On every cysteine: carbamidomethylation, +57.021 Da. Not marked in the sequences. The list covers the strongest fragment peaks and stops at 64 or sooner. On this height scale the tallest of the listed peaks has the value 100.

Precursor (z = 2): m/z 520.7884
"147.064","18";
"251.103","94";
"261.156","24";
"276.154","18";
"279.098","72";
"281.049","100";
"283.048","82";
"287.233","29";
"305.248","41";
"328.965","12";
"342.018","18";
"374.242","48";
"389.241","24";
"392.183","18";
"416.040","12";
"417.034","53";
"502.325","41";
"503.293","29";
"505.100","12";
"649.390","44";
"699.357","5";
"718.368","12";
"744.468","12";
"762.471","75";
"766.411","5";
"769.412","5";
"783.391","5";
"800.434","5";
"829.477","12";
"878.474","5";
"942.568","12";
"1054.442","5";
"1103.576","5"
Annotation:
276.154  y2
389.241  y3
502.325  y4
649.390  y5
762.471  y6
279.098  b2
392.183  b3
744.468  y6-H2O
251.103  a2
374.242  internal-LFL
Sequence: DYLFLLEK (secure)
Modified residues: none | Precursor error: +3.1 ppm | Share of listed intensity explained: 47% | Cleavages seen: 5 of 7 | Protein: Gamma-glutamylcyclotransferase 2-1-like (LOC101514800, A0A1S2YAF9) | Location: 152-159 | Protein's organism: Cicer arietinum | Order not shown by the fragments: D1-Y2, E7-K8

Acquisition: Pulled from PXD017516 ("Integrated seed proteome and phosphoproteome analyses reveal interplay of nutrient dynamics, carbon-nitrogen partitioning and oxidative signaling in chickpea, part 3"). Sample from Cicer arietinum. Proteolytic enzyme: trypsin. Spectra were acquired on TripleTOF 6600.